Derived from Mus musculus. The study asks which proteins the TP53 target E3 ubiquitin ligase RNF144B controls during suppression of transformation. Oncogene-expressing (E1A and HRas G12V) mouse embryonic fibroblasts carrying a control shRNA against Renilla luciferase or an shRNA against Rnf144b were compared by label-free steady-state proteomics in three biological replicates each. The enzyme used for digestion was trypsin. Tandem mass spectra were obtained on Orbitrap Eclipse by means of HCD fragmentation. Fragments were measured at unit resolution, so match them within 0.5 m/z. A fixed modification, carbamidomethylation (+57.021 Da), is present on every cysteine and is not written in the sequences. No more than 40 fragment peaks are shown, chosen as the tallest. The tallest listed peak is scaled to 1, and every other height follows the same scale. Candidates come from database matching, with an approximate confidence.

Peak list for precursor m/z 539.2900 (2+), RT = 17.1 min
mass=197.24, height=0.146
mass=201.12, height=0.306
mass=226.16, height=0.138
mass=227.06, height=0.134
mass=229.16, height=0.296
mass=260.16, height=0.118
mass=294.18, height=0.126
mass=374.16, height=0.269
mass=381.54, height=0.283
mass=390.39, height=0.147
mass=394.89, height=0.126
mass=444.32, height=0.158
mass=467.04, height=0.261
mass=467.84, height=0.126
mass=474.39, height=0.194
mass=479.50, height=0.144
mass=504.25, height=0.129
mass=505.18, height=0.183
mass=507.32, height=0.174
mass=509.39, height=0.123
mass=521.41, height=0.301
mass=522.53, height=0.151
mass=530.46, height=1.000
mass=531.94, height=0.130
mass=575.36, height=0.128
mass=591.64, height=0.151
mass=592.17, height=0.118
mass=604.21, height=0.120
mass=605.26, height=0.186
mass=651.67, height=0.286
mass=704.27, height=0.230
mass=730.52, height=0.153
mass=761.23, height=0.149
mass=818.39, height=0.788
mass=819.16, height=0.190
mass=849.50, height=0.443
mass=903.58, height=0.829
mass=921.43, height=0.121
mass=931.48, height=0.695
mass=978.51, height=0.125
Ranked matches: {"RMSVTEGGIK": 0.99}
Modifications: none
Formula: C44H80N14O15S
Error: +0.6 ppm
Backbone bonds with an ion: 7 of 9
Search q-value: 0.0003
Protein match: DNA-directed RNA polymerase II subunit RPB1 (Polr2a, P08775)
Location: 33-42
Neutral mass: 1076.565 Da
Order not fixed by the main ion series: M2-V4
Peak identities:
m/z 374.16: y4
m/z 604.21: y6
m/z 921.43: y9
m/z 575.36: b5
m/z 704.27: b6
m/z 761.23: b7
m/z 818.39: b8
m/z 931.48: b9
m/z 260.16: y2 or a2
m/z 530.46: parent-H2O++